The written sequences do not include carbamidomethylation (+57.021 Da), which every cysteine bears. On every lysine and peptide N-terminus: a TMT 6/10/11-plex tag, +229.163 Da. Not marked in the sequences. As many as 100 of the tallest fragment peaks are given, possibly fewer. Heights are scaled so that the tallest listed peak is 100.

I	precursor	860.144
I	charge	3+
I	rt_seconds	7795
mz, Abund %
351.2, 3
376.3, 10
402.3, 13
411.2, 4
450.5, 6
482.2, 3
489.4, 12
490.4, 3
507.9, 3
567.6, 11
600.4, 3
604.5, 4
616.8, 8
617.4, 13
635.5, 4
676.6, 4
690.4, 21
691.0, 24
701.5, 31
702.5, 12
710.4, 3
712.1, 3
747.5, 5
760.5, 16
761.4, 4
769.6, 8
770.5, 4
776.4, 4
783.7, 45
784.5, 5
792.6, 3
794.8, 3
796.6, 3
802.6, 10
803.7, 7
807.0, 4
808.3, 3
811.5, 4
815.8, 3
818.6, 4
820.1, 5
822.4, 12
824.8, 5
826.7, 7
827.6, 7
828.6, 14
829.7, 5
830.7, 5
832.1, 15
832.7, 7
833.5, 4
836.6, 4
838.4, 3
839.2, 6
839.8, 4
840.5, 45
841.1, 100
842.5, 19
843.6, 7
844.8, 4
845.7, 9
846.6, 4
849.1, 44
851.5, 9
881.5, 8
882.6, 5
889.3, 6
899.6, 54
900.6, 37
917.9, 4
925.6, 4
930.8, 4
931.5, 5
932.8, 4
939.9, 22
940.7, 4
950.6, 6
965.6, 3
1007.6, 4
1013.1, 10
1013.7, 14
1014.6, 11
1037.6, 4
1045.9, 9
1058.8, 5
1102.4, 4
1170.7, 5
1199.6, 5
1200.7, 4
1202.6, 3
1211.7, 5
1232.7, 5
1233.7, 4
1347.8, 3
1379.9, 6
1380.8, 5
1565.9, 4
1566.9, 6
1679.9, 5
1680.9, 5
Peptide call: KTDNSEVFWNPTPDIK (confidence 99%)
Theoretical neutral mass: 2577.4047 Da
Intensity explained: 41%
Protein: Oxysterol-binding protein-related protein 8 (OSBPL8, Q9BZF1)
Residues: 649-664
Species: Homo sapiens
Measured neutral mass: 2577.410 Da
Identified fragments: {"y6": 899.6, "b9²⁺": 783.7, "b10²⁺": 840.5, "y6 isotope": 900.6, "y4": 701.5, "b12²⁺": 939.9, "b8²⁺": 690.4, "y7": 1013.7, "y2": 489.4, "y4 isotope": 702.5, "y12-H2O²⁺": 822.4, "b6²⁺": 567.6, "y5": 802.6, "y1": 376.3, "b14²⁺": 1045.9, "b7²⁺": 616.8, "b8": 1379.9, "b7": 1232.7, "b8 isotope": 1380.8, "b10 isotope": 1680.9, "b10": 1679.9, "b9": 1565.9, "b7 isotope": 1233.7, "y3": 604.5, "y2 isotope": 490.4, "y8²⁺": 600.4}

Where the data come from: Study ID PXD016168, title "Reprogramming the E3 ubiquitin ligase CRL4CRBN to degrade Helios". The analysed material came from Homo sapiens. Experimental condition: run type: fraction series; strain: Jurkat; material: cells; health: T-cell acute lymphoblastic leukemia cell line; time: 4 hours; tmt channels: vehicle (DMSO) x3, ALV1 1 µM, ALV2 1 µM; fraction: 15. Digestion was done with trypsin. Fragmentation was carried out by CID, with Orbitrap Fusion Lumos as the instrument. Low-resolution MS/MS; allow 0.5 m/z on fragment masses.